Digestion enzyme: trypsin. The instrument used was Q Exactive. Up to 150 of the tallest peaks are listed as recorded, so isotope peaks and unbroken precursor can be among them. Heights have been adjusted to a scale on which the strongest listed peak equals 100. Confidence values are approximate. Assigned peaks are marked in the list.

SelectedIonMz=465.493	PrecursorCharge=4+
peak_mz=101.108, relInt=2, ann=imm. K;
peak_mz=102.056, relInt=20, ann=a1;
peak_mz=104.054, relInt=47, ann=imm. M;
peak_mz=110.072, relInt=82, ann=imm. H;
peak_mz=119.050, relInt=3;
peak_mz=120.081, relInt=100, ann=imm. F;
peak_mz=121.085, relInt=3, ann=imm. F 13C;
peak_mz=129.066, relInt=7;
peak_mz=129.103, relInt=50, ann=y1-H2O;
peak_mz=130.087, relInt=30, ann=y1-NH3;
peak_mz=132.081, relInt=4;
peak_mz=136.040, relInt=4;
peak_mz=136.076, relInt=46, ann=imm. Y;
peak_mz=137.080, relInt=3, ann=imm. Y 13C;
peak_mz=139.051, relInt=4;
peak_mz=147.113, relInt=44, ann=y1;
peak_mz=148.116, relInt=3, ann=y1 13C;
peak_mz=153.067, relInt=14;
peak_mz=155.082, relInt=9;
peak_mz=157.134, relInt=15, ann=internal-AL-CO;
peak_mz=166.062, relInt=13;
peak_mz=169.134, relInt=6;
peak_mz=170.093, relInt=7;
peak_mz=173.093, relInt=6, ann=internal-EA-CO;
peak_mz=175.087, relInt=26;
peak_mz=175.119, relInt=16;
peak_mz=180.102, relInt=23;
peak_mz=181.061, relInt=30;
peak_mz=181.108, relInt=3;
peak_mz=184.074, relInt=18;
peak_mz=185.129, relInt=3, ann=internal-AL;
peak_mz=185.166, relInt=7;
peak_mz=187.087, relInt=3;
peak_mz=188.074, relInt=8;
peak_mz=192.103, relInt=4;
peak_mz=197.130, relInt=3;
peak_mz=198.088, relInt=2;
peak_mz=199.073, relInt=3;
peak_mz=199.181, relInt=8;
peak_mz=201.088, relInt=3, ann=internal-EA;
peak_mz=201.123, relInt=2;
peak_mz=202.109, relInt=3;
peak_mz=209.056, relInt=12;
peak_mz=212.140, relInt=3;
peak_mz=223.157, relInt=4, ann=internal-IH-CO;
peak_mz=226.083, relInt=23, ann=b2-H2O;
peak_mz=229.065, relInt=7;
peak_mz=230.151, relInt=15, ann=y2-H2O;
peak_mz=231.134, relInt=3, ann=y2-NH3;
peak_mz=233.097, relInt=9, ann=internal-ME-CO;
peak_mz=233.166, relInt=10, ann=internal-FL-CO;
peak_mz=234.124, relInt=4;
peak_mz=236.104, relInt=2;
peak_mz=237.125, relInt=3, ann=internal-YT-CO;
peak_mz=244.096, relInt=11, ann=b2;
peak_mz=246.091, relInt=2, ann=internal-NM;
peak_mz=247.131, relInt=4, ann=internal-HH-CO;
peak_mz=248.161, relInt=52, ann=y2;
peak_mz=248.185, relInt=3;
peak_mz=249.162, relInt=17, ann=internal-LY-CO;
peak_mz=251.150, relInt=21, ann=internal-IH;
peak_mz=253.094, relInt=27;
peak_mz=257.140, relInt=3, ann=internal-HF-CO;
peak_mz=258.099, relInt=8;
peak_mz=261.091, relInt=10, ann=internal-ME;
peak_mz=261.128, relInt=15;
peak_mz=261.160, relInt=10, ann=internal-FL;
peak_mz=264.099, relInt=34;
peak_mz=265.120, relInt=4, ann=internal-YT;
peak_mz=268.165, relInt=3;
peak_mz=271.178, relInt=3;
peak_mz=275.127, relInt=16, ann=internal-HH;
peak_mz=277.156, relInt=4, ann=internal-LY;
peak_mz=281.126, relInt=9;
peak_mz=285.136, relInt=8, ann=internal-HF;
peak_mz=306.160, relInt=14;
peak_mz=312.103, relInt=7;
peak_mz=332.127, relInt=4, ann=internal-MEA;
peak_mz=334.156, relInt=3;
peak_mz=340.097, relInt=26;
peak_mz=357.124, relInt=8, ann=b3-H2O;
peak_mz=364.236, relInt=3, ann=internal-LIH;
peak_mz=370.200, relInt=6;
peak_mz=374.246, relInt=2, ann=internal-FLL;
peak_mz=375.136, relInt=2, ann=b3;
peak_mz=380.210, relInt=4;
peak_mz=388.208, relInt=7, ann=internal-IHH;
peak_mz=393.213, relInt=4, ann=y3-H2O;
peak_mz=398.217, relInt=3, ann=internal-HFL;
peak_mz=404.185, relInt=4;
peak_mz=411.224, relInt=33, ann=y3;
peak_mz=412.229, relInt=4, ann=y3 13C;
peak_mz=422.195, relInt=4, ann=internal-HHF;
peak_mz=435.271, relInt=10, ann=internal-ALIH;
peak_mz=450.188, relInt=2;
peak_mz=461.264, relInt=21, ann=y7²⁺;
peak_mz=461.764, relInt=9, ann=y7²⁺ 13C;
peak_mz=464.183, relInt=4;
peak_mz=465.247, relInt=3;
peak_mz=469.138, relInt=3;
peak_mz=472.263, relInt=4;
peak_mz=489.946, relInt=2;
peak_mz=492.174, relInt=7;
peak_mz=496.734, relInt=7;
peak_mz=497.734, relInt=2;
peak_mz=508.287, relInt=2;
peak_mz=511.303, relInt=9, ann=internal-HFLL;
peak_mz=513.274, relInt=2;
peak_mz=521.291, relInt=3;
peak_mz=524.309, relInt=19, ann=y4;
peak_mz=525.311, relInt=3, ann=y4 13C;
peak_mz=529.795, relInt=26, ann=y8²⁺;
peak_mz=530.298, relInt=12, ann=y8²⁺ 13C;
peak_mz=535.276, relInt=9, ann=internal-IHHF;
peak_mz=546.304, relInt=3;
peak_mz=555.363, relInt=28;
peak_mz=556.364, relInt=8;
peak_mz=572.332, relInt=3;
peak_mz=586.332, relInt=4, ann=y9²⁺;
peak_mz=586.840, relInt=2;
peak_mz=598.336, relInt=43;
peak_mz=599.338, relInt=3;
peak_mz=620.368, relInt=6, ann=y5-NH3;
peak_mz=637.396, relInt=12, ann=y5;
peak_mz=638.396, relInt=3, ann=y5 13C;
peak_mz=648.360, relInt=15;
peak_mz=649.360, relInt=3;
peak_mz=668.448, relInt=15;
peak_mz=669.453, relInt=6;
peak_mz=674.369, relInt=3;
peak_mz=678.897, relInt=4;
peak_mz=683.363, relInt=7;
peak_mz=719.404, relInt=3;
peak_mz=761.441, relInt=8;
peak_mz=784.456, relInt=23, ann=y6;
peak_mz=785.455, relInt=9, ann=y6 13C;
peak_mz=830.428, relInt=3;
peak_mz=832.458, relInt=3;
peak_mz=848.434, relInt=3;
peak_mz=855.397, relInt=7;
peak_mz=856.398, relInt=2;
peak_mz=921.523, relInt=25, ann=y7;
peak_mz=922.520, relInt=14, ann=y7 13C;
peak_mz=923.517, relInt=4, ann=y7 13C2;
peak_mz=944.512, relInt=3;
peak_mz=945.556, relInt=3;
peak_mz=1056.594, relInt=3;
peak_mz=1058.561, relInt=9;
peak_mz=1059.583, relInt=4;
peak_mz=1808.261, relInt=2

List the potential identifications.
ENMEALIHHFLLYTK
Probability correct: 99%
Next best: n/a

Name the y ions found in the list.
y1, y2, y3, y4, y5, y6, y7, y8 and y9.

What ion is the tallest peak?
Assignment for m/z 120.081: imm. F, i.e. the immonium ion of phenylalanine.

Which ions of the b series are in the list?
b2 and b3.

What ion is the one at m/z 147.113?
The annotation at m/z 147.113 is y1, which stands for the last residue (K), charge 1+.